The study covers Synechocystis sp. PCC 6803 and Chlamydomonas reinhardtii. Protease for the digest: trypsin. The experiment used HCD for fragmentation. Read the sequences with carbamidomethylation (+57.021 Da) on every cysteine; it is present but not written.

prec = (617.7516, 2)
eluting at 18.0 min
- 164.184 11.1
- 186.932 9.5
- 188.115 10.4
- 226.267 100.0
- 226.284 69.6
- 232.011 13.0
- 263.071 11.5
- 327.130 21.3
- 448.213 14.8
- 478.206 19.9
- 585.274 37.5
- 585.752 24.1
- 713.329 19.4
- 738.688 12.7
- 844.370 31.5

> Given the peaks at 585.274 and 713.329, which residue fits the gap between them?
The observed gap, 128.055, agrees with the residue mass of glutamine (Q), 128.059.

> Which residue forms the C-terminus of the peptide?
Arginine (R).

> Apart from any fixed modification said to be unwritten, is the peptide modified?
Yes; oxidation on M1.

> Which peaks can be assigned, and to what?
| m/z | ion |
|---|---|
| 448.213 | y4 |
| 585.274 | y5 |
| 713.329 | y6 |
| 844.370 | y7 |
| 263.071 | b2 |
| 478.206 | y8-NH3(2+) |
| 327.130 | b3-CH4SO |
| 585.752 | prec-CH4SO(2+) |

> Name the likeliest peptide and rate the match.
- M[+15.9949]DQMQHSEGR (prob. 0.99)

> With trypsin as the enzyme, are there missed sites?
None present.

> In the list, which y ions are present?
y4, y5, y6 and y7.

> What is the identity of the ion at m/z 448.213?
The ion y4 accounts for m/z 448.213: the last 4 residues (SEGR), charge 1+.